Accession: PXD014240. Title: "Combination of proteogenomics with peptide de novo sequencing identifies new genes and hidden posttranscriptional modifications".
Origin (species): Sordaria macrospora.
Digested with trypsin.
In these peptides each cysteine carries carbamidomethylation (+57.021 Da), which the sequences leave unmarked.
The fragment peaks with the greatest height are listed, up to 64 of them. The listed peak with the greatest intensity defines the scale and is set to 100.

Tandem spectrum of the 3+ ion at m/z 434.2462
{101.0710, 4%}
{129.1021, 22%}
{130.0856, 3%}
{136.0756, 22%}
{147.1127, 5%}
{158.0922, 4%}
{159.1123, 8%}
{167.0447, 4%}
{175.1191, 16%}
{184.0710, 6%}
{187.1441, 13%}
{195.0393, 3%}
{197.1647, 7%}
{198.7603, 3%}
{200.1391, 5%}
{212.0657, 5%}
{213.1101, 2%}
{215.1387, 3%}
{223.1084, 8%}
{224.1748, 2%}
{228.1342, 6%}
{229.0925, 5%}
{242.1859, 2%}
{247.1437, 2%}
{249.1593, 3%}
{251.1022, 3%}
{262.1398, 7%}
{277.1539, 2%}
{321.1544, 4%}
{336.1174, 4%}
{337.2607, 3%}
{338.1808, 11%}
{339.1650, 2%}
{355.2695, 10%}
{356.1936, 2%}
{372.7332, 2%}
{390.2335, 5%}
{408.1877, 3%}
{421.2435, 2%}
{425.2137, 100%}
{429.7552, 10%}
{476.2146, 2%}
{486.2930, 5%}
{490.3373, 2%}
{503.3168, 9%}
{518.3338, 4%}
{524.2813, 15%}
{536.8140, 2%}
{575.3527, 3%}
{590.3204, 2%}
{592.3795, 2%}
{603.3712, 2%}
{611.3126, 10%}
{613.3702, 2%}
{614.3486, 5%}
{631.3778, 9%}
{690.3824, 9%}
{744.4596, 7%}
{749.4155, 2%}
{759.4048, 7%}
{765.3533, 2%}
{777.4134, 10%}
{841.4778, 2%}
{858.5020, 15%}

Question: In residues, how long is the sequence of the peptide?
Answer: Residue count: 11.

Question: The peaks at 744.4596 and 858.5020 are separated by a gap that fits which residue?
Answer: A gap of 114.0424 fits asparagine (N), residue mass 114.0429.

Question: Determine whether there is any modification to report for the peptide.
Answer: The answer is no.

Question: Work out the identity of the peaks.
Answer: immonium Q (101.0710), y1-H2O (129.1021), y1-NH3 (130.0856), y1 (147.1127), internal TI-CO (187.1441), internal IN-CO (200.1391), b2-NH3 (212.0657), internal TI (215.1387), internal IN (228.1342), b2 (229.0925), y2 (262.1398), internal NLQ (356.1936), y6^2+ (372.7332), y3 (390.2335), y7-NH3^2+ (421.2435), b4-H2O (425.2137), y7^2+ (429.7552), y8^2+ (486.2930), y4 (503.3168), y5-H2O (613.3702), y5-NH3 (614.3486), y5 (631.3778), y6 (744.4596), y7-NH3 (841.4778), y7 (858.5020)

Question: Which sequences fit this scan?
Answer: NNTINLQLKDK (99%)
Likely co-fragmented peptide: KIIYGDSVSYR (3+, m/z 434.23): y1 (175.1191), b2 (242.1859), y2 (338.1808), b3 (355.2695), b4 (518.3338), y4 (524.2813), b5 (575.3527), y5 (611.3126), b6 (690.3824), b7 (777.4134)